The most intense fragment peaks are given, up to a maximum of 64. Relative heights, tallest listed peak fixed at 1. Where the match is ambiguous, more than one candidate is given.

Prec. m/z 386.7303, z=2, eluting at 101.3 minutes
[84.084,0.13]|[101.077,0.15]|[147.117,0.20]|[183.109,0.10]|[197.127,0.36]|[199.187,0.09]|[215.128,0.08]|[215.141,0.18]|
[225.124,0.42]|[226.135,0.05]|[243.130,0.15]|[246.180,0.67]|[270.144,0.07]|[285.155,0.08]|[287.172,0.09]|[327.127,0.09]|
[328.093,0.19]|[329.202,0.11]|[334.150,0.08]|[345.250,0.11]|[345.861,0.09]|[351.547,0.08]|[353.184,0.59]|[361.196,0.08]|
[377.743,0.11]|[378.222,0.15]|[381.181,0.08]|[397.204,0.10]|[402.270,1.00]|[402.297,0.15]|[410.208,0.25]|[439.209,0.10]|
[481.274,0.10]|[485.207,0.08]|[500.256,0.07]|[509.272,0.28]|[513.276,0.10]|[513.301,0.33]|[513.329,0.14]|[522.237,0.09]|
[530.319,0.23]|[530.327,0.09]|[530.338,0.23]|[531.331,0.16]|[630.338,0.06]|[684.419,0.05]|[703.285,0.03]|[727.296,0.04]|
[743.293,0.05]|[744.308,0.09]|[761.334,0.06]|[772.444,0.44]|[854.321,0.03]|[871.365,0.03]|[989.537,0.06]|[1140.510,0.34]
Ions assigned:
m/z 215.141: a2
m/z 225.124: b2-H2O
m/z 243.130: b2
m/z 246.180: y2
m/z 285.155: internal QGV
m/z 345.250: y3
m/z 353.184: b3-H2O
m/z 402.270: y4
m/z 509.272: b5-H2O
m/z 513.301: y5-NH3
m/z 530.327: y5
Suggested sequence: EIQGVVK
Reliability: 90%
Also possible: n/a
Mods: none; Calculated mass: 771.4491 Da; Backbone bonds with an ion: 4 of 6; Residues the ladder does not order: E1-I2, V6-K7

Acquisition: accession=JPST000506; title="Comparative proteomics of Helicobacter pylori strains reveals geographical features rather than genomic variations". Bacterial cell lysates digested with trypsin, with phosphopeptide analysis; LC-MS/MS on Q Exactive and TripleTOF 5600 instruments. Sample conditions: organism: Helicobacter pylori. Proteolysis was carried out with trypsin.